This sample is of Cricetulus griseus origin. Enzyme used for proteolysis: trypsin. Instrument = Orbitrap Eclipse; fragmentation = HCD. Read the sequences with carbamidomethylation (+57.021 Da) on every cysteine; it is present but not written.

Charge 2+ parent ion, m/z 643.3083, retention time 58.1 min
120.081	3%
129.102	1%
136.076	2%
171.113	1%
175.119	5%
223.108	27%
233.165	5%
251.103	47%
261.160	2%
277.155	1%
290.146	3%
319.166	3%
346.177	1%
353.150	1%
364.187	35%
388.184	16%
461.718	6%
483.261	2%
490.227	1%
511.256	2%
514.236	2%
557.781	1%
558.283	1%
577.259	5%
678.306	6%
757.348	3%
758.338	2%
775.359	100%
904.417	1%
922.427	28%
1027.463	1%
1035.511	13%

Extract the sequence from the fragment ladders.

Neutral precursor mass: 1284.602 Da, from m/z 643.3083 at charge 2+.

y series read C-terminus first; origin at water plus a proton (19.018):
y1 175.119: +156.101 = R
y2 290.146: +115.027 = D
y4 490.227: +200.081 = tentatively A + E, order unknown
y5 577.259: +87.032 = S
y6 678.306: +101.047 = T
y7 775.359: +97.053 = P
y8 922.427: +147.068 = F
y9 1035.511: +113.084 = L/I
From the final y ion to the whole peptide (MH+): 250.10 = tentatively S + Y, order unknown

b series, read from the N-terminus, starting from a proton (1.007):
b2 251.103: +250.096 = tentatively S + Y, order unknown
b3 364.187: +113.084 = L/I
b4 511.256: +147.069 = F

Together the steps give <gap 250.096>LFPTS<gap 200.081>DR, with each open stretch written as its mass. Each L may be isoleucine.

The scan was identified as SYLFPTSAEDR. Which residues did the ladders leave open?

- SY: calculated 250.095, observed 250.096
- AE: calculated 200.080, observed 200.081
The whole peptide comes to 1284.599 Da, against 1284.602 measured.

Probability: 99%
Identified fragments: 120.081 (imm(F)) | 136.076 (imm(Y)) | 175.119 (y1+) | 223.108 (a2+) | 233.165 (int. LF-CO) | 251.103 (b2+) | 261.160 (int. LF) | 277.155 (int. YL) | 290.146 (y2+) | 346.177 (b3-H2O+) | 364.187 (b3+) | 388.184 (y7++) | 461.718 (y8++) | 483.261 (a4+) | 490.227 (y4+) | 511.256 (b4+) | 577.259 (y5+) | 678.306 (y6+) | 757.348 (y7-H2O+) | 758.338 (y7-NH3+) | 775.359 (y7+) | 904.417 (y8-H2O+) | 922.427 (y8+) | 1035.511 (y9+)